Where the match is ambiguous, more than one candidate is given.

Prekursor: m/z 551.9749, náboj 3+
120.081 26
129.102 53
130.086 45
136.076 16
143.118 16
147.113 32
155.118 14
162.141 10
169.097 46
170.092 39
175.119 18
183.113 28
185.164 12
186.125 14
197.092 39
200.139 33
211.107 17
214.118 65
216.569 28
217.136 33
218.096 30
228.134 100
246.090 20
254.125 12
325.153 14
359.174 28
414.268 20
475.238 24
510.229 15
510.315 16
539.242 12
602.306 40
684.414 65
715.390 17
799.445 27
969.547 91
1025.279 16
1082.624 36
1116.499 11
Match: VNLNMIGLDNRPAVK - 0.99
Modifications: none
Chemical formula: C71H124N22O21S
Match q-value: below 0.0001
Observed mass: 1652.903 Da
Order not fixed by the main ion series: V1-N2, L3-M5, G7-L8, N10-R11, P12-V14
Matched peaks: 969.55 = y9+ | 684.41 = y6+ | 214.12 = b2+ | 129.10 = y1-H2O+ | 130.09 = y1-NH3+ | 197.09 = b2-NH3+ | 1082.62 = y10+ | 147.11 = y1+ | 359.17 = int LNM | 799.45 = y7+ | 414.27 = y4+ | 186.13 = a2+

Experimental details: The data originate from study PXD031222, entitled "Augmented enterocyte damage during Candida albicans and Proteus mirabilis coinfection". The study's record names Candida albicans and Proteus mirabilis HI4320. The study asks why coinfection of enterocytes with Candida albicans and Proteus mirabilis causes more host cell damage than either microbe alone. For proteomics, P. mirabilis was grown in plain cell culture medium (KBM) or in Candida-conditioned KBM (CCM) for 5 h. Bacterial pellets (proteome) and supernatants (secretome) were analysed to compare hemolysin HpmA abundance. Experimental condition: strain: HI4320; medium: KBM cell culture medium; treatment: none (unconditioned medium); time: 5 h. The protease used was trypsin. Run on Q Exactive HF.